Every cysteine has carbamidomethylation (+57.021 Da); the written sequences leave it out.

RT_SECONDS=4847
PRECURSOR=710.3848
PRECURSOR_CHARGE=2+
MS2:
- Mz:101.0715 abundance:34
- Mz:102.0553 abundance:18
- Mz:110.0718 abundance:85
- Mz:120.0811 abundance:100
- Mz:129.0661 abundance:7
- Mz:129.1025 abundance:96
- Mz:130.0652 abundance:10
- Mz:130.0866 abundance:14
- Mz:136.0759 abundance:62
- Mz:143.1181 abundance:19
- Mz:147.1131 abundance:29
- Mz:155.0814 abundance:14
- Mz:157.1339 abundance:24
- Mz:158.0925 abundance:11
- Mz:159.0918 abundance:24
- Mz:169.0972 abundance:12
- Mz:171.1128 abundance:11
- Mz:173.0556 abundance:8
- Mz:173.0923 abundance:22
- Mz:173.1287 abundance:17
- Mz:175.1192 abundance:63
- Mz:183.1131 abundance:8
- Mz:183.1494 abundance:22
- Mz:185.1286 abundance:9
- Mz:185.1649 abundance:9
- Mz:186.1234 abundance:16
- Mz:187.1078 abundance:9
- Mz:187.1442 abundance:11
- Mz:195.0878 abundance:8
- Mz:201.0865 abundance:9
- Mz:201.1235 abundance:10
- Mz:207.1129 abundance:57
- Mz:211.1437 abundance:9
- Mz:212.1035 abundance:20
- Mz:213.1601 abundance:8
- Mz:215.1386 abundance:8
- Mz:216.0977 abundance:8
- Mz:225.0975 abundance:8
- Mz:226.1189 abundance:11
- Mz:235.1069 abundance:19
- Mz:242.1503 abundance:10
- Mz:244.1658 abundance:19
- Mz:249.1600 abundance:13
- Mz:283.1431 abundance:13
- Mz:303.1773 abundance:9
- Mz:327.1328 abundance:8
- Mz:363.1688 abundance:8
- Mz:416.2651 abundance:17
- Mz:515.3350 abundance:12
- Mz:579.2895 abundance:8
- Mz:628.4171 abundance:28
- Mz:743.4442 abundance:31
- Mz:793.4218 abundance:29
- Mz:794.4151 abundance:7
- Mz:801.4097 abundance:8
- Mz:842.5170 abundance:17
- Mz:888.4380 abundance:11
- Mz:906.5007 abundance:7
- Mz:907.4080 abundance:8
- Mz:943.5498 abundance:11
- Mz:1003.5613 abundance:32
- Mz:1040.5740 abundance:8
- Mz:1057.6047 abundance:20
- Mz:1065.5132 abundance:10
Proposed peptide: SFQNTVDLVIQR - secure
Modified residues: none | Matched intensity: 35% | Protein's organism: Felis catus | Measured neutral mass: 1418.755 Da | Stretches of unproven order: S1-F2
Fragment assignments: 101.0715 = imm. Q, 120.0811 = imm. F, 158.0925 = y1-NH3, 175.1192 = y1, 207.1129 = a2, 235.1069 = b2, 303.1773 = y2, 363.1688 = b3, 416.2651 = y3, 515.3350 = y4, 628.4171 = y5, 743.4442 = y6, 842.5170 = y7, 943.5498 = y8, 1040.5740 = y9-NH3, 1057.6047 = y9

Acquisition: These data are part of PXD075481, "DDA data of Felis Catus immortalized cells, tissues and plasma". Source organism: Felis catus. The sample: material: brain tissue; health: healthy. Cleaved with trypsin. Instrument and fragmentation method: Q Exactive HF, HCD.